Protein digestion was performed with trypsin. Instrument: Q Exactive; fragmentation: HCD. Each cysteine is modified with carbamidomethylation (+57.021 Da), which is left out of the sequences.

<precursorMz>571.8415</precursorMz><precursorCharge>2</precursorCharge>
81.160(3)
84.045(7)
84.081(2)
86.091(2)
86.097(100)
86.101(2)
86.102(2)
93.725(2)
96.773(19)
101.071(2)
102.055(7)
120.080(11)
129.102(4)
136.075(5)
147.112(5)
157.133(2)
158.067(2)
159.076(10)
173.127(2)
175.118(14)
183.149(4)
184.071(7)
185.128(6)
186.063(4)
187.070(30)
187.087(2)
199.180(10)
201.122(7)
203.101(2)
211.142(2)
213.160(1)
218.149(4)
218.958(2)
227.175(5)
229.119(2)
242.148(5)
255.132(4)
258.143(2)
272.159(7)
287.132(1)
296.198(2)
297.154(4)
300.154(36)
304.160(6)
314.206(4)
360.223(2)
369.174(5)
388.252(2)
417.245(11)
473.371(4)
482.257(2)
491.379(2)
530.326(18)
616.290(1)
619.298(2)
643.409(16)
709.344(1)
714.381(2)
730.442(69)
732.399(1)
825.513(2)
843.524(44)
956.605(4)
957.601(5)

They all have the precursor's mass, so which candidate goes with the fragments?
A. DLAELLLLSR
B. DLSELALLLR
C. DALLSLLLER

DALLSLLLER, option C. Number of matched b and y ions: 4 for A, 2 for B and 10 for C.

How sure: 0.99
Marked peaks: imm E-H2O (84.045); imm L/I (86.097); imm E (102.055); internal AL-CO (157.133); a2 (159.076); internal LS-CO (173.127); y1 (175.118); internal AL (185.128); b2 (187.070); internal LL-CO (199.180); internal LS (201.122); internal LL (227.175); a3 (272.159); y2-NH3 (287.132); internal LLS-H2O (296.198); b3 (300.154); y2 (304.160); internal LLS (314.206); y3 (417.245); b5-H2O (482.257); y4 (530.326); y5 (643.409); y6 (730.442); y7-H2O (825.513); y7 (843.524); y8 (956.605)